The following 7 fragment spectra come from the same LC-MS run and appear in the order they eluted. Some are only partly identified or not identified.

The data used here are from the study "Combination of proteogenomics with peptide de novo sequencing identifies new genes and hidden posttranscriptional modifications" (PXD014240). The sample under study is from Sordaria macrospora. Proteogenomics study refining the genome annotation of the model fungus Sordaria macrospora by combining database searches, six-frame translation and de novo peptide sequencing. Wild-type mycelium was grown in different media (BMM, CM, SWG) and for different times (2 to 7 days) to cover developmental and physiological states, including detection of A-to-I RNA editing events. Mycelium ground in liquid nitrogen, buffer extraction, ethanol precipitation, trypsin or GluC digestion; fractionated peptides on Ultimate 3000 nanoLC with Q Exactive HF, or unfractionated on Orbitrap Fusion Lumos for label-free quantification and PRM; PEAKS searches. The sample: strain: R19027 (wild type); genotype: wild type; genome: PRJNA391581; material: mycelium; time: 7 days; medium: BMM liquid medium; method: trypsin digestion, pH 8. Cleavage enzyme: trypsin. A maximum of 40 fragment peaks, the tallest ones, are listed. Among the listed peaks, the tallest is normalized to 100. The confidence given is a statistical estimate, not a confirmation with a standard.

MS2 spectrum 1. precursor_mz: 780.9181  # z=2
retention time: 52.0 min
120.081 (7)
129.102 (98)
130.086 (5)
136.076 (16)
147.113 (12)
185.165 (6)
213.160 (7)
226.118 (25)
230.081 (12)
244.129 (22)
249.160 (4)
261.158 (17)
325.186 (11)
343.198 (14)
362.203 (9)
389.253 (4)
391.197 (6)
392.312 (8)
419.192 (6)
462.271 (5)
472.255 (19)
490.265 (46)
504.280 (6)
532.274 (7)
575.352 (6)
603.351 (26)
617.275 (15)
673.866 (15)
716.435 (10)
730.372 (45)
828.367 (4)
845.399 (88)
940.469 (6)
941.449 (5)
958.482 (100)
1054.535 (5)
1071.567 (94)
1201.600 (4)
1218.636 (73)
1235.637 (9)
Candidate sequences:
1. VDKFLIDLD(-h2o)GTTNK, 0.70
2. VDKFLIDLDGT(-h2o)TNK, 0.10
Peak annotations (first sequence):
120.081 (7) = imm. F
129.102 (98) = y1-H2O
130.086 (5) = y1-NH3
136.076 (16) = unknown
147.113 (12) = y1
185.165 (6) = unknown
213.160 (7) = unknown
226.118 (25) = unknown
230.081 (12) = unknown
244.129 (22) = y2-NH3
249.160 (4) = unknown
261.158 (17) = y2
325.186 (11) = b3-H2O
343.198 (14) = b3
362.203 (9) = y3
389.253 (4) = int(KFL)
391.197 (6) = int(DKF)
392.312 (8) = unknown
419.192 (6) = unknown
462.271 (5) = a4
472.255 (19) = b4-H2O
490.265 (46) = b4
504.280 (6) = int(DKFL)
532.274 (7) = unknown
575.352 (6) = a5
603.351 (26) = b5
617.275 (15) = unknown
673.866 (15) = y12++
716.435 (10) = b6
730.372 (45) = y7
828.367 (4) = y8-NH3
845.399 (88) = y8
940.469 (6) = y9-H2O
941.449 (5) = y9-NH3
958.482 (100) = y9
1054.535 (5) = y10-NH3
1071.567 (94) = y10
1201.600 (4) = y11-NH3
1218.636 (73) = y11
1235.637 (9) = unknown

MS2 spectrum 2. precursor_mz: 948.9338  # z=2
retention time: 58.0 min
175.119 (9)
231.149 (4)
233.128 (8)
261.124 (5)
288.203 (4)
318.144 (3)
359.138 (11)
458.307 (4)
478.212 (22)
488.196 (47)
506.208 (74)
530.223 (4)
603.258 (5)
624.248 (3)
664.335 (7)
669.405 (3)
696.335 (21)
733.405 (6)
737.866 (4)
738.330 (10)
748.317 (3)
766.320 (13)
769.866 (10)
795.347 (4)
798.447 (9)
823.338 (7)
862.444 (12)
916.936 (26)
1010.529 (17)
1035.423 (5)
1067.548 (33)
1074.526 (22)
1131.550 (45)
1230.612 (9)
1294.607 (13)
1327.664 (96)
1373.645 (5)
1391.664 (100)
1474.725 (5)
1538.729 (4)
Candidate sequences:
1. C(pyrocam)SKFPYGPDEQM(ox)GIIR, 0.70
Peak annotations:
175.119 (9) = y1
231.149 (4) = unknown
233.128 (8) = int(PY-CO)
261.124 (5) = int(PY)
288.203 (4) = y2
318.144 (3) = int(PYG)
359.138 (11) = b3
458.307 (4) = y4
478.212 (22) = a4
488.196 (47) = b4-H2O
506.208 (74) = b4
530.223 (4) = int(PYGPD)
603.258 (5) = b5
624.248 (3) = unknown
664.335 (7) = y12-CH4SO++
669.405 (3) = y6-CH4SO
696.335 (21) = y12++
733.405 (6) = y6
737.866 (4) = y13-CH4SO++
738.330 (10) = a6
748.317 (3) = b6-H2O
766.320 (13) = b6
769.866 (10) = y13++
795.347 (4) = a7
798.447 (9) = y7-CH4SO
823.338 (7) = b7
862.444 (12) = y7
916.936 (26) = prec-CH4SO++
1010.529 (17) = y9-CH4SO
1035.423 (5) = b9
1067.548 (33) = y10-CH4SO
1074.526 (22) = y9
1131.550 (45) = y10
1230.612 (9) = y11-CH4SO
1294.607 (13) = y11
1327.664 (96) = y12-CH4SO
1373.645 (5) = y12-H2O
1391.664 (100) = y12
1474.725 (5) = y13-CH4SO
1538.729 (4) = y13

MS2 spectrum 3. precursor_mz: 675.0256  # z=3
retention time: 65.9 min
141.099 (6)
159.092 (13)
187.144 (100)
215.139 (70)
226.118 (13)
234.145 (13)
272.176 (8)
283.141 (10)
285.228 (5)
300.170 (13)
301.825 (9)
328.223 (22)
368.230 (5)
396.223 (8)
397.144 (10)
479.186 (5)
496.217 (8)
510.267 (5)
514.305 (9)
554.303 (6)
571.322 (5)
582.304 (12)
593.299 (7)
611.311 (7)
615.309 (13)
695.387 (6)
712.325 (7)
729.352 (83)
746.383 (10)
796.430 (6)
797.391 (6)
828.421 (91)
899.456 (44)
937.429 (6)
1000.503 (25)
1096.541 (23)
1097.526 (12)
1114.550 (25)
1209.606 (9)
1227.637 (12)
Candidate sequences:
1. TILWGPQLNTAVNN(-nh3)GQVSK, 0.55
2. TILWGPQLNTAVNNGQ(-nh3)VSK, 0.10
3. TILWGPQLNTAVN(-nh3)NGQVSK, 0.05
Peak annotations (first sequence):
141.099 (6) = unknown
159.092 (13) = imm. W
187.144 (100) = a2
215.139 (70) = b2
226.118 (13) = int(PQ)
234.145 (13) = y2
272.176 (8) = int(LW-CO)
283.141 (10) = int(GPQ)
285.228 (5) = unknown
300.170 (13) = int(LW)
301.825 (9) = unknown
328.223 (22) = b3
368.230 (5) = unknown
396.223 (8) = int(GPQL)
397.144 (10) = int(NN(-nh3)GQ)
479.186 (5) = unknown
496.217 (8) = unknown
510.267 (5) = unknown
514.305 (9) = b4
554.303 (6) = unknown
571.322 (5) = b5
582.304 (12) = unknown
593.299 (7) = unknown
611.311 (7) = unknown
615.309 (13) = y6
695.387 (6) = unknown
712.325 (7) = y7-NH3
729.352 (83) = y7
746.383 (10) = y15-H2O++
796.430 (6) = b7
797.391 (6) = unknown
828.421 (91) = y8
899.456 (44) = y9
937.429 (6) = unknown
1000.503 (25) = y10
1096.541 (23) = y11-H2O
1097.526 (12) = y11-NH3
1114.550 (25) = y11
1209.606 (9) = unknown
1227.637 (12) = y12

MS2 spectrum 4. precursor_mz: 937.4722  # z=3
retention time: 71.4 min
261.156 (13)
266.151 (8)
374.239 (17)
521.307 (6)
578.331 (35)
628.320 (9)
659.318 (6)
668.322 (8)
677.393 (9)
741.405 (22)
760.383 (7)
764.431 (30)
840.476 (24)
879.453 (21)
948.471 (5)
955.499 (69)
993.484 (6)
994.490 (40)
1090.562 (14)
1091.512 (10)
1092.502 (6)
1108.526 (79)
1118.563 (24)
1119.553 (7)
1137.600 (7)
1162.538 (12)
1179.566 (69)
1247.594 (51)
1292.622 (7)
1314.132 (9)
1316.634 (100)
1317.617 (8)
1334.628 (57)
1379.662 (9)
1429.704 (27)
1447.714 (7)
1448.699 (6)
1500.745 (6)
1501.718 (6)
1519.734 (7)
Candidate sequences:
1. IAPPAPHQIVDYESLANN(deam)DSVGFLNK, 0.85
Peak annotations:
261.156 (13) = y2
266.151 (8) = int(APP)
374.239 (17) = y3
521.307 (6) = y4
578.331 (35) = y5
628.320 (9) = int(PPAPHQ)
659.318 (6) = unknown
668.322 (8) = unknown
677.393 (9) = y6
741.405 (22) = unknown
760.383 (7) = unknown
764.431 (30) = y7
840.476 (24) = unknown
879.453 (21) = y8
948.471 (5) = unknown
955.499 (69) = unknown
993.484 (6) = unknown
994.490 (40) = y9
1090.562 (14) = unknown
1091.512 (10) = y10-NH3
1092.502 (6) = unknown
1108.526 (79) = y10
1118.563 (24) = unknown
1119.553 (7) = unknown
1137.600 (7) = unknown
1162.538 (12) = y11-NH3
1179.566 (69) = y11
1247.594 (51) = unknown
1292.622 (7) = unknown
1314.132 (9) = unknown
1316.634 (100) = unknown
1317.617 (8) = unknown
1334.628 (57) = unknown
1379.662 (9) = y13
1429.704 (27) = unknown
1447.714 (7) = unknown
1448.699 (6) = unknown
1500.745 (6) = b14-H2O
1501.718 (6) = b14-NH3
1519.734 (7) = unknown

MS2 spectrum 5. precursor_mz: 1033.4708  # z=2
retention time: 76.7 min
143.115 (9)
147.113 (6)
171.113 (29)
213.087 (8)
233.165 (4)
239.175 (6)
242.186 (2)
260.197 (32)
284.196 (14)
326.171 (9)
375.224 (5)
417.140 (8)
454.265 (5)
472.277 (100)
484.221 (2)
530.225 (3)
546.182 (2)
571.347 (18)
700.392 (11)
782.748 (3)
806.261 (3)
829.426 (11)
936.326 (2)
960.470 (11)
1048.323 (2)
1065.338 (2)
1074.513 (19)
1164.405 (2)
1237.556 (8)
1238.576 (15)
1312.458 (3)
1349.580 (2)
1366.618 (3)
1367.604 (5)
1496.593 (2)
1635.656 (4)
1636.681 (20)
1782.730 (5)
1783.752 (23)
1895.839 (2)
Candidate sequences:
1. VALFN(-nh3)GDEYNMEEVPDLK, 0.70
Peak annotations:
143.115 (9) = a2
147.113 (6) = y1
171.113 (29) = b2
213.087 (8) = int(PD)
233.165 (4) = unknown
239.175 (6) = unknown
242.186 (2) = y2-H2O
260.197 (32) = y2
284.196 (14) = b3
326.171 (9) = int(EVP)
375.224 (5) = y3
417.140 (8) = int(FN(-nh3)GD)
454.265 (5) = y4-H2O
472.277 (100) = y4
484.221 (2) = unknown
530.225 (3) = unknown
546.182 (2) = unknown
571.347 (18) = y5
700.392 (11) = y6
782.748 (3) = unknown
806.261 (3) = unknown
829.426 (11) = y7
936.326 (2) = unknown
960.470 (11) = y8
1048.323 (2) = unknown
1065.338 (2) = unknown
1074.513 (19) = y9
1164.405 (2) = unknown
1237.556 (8) = unknown
1238.576 (15) = unknown
1312.458 (3) = unknown
1349.580 (2) = unknown
1366.618 (3) = y11
1367.604 (5) = unknown
1496.593 (2) = unknown
1635.656 (4) = unknown
1636.681 (20) = unknown
1782.730 (5) = unknown
1783.752 (23) = unknown
1895.839 (2) = y16

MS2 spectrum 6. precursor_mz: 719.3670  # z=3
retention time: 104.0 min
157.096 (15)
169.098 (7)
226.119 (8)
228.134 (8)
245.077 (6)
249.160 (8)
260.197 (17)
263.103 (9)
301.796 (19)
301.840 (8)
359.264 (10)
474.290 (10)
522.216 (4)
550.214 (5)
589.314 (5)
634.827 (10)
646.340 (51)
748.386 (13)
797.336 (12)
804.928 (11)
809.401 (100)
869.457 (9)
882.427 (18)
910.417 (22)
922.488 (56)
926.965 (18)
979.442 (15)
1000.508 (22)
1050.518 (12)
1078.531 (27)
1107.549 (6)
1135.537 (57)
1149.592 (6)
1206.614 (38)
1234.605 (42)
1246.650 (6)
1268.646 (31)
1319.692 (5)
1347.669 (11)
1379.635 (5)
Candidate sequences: not identified

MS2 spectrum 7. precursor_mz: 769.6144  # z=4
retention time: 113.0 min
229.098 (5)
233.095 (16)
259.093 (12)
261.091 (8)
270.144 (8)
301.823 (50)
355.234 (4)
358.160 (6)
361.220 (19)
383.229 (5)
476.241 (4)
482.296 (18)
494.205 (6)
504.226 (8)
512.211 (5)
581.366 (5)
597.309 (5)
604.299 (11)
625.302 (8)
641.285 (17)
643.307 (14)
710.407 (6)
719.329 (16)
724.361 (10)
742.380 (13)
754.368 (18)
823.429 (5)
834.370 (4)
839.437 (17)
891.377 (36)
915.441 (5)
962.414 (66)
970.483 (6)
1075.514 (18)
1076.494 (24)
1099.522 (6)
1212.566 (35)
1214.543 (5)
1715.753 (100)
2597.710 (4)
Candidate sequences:
1. EMPTAIVVEEM(ox)IPMFQHLAGDDQDSVR as its M+1 isotope, 0.70
2. EMPTAIVVEEMIPM(ox)FQHLAGDDQDSVR as its M+1 isotope, 0.30
Peak annotations (first sequence):
229.098 (5) = int(MP)
233.095 (16) = a2
259.093 (12) = int(EE)
261.091 (8) = b2
270.144 (8) = int(PTA)
301.823 (50) = unknown
355.234 (4) = unknown
358.160 (6) = int(VEE)
361.220 (19) = y3
383.229 (5) = int(PTAI)
476.241 (4) = y4
482.296 (18) = int(PTAIV)
494.205 (6) = unknown
504.226 (8) = int(PMFQ)
512.211 (5) = b5-H2O
581.366 (5) = int(PTAIVV)
597.309 (5) = unknown
604.299 (11) = y5
625.302 (8) = b6-H2O
641.285 (17) = int(PMFQH)
643.307 (14) = b6
710.407 (6) = unknown
719.329 (16) = y6
724.361 (10) = b7-H2O
742.380 (13) = b7
754.368 (18) = int(PMFQHL)
823.429 (5) = b8-H2O
834.370 (4) = y7
839.437 (17) = unknown
891.377 (36) = y8
915.441 (5) = unknown
962.414 (66) = y9
970.483 (6) = b9
1075.514 (18) = y10
1076.494 (24) = unknown
1099.522 (6) = b10
1212.566 (35) = y11
1214.543 (5) = unknown
1715.753 (100) = y15
2597.710 (4) = unknown